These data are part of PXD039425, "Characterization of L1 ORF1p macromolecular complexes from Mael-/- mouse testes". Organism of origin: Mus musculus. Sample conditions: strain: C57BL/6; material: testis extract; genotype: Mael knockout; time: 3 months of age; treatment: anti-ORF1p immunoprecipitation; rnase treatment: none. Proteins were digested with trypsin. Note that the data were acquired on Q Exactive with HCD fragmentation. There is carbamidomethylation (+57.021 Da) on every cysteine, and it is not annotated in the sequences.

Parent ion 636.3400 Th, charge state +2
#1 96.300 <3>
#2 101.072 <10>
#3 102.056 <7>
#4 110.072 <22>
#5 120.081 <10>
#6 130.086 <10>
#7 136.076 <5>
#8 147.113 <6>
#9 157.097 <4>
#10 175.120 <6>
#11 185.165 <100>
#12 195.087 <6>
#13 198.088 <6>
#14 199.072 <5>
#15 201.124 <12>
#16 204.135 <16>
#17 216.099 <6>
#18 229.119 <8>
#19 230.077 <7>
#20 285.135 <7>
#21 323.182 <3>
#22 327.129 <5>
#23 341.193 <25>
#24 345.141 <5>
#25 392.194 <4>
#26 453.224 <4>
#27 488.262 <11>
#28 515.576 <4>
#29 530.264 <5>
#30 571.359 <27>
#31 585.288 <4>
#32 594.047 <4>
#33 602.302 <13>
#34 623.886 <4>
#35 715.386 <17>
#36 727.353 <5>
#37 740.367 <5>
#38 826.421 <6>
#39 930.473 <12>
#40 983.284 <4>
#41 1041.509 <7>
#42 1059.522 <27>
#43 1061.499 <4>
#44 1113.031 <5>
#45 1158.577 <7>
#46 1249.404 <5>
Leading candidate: IVESQINFHGK (0.99)
PTMs: none | Monoisotopic mass: 1270.6670 Da | Mass error: -1.2 ppm | Intensity explained: 78% | Bonds covered: 9 of 10 | Source protein: Deleted in azoospermia-like (Dazl, Q64368) | Species: Mus musculus | Measured neutral mass: 1270.665 Da | Order not shown by the fragments: S4-Q5
Fragment assignments: 101.072 -> imm(Q), 102.056 -> imm(E), 110.072 -> imm(H), 120.081 -> imm(F), 130.086 -> y1-NH3, 147.113 -> y1, 185.165 -> a2, 195.087 -> int(HG), 198.088 -> int(SQ-H2O), 201.124 -> int(VE-CO), 204.135 -> y2, 216.099 -> int(SQ), 229.119 -> int(VE), 285.135 -> int(FH), 323.182 -> y3-H2O, 327.129 -> int(ESQ-H2O), 341.193 -> y3, 345.141 -> int(ESQ), 488.262 -> y4, 530.264 -> y9²⁺, 585.288 -> y5-NH3, 602.302 -> y5, 715.386 -> y6, 826.421 -> y7-NH3, 930.473 -> y8, 1041.509 -> y9-H2O, 1059.522 -> y9, 1158.577 -> y10